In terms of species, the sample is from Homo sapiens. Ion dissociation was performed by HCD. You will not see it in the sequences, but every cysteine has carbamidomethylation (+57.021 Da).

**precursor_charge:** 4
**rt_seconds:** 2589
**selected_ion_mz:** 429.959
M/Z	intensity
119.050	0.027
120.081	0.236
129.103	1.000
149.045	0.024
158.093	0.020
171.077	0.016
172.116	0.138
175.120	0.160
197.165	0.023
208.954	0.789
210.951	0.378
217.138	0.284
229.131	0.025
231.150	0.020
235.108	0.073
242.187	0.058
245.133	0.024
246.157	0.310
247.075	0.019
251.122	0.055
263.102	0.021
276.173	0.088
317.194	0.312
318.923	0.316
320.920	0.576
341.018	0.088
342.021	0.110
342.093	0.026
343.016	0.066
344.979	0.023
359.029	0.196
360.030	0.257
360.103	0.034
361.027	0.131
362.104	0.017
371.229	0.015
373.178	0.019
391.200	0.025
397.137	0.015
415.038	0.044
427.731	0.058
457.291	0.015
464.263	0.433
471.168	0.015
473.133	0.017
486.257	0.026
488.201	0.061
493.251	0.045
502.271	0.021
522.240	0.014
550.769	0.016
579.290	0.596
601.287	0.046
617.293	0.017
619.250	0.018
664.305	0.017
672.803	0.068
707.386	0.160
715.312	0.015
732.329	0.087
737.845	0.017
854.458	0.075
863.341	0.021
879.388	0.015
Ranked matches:
  MLKEDDMFKDFAAR	0.99
Calculated mass: 1715.8011 Da; Protein match: Liprin-beta-1 (PPFIBP1, Q86W92); Organism: Homo sapiens; Precursor neutral mass: 1715.807 Da; Stretches of unproven order: M1-L2
Fragment matches:
m/z 120.08: Imm-F
m/z 158.09: y1-NH3
m/z 175.12: y1
m/z 217.14: a2
m/z 229.13: y2-NH3
m/z 245.13: b2
m/z 246.16: y2
m/z 317.19: y3
m/z 342.09: int. EDD-H2O
m/z 360.10: int. EDD
m/z 362.10: int. DDM
m/z 371.23: int. LKE
m/z 391.20: int. FKD
m/z 427.73: y7 2+
m/z 464.26: y4
m/z 486.26: int. LKED
m/z 488.20: int. KEDD
m/z 493.25: y8 2+
m/z 502.27: b4
m/z 522.24: int. DMFK
m/z 550.77: y9 2+
m/z 579.29: y5
m/z 617.29: b5
m/z 672.80: y11 2+
m/z 707.39: y6
m/z 732.33: b6
m/z 854.46: y7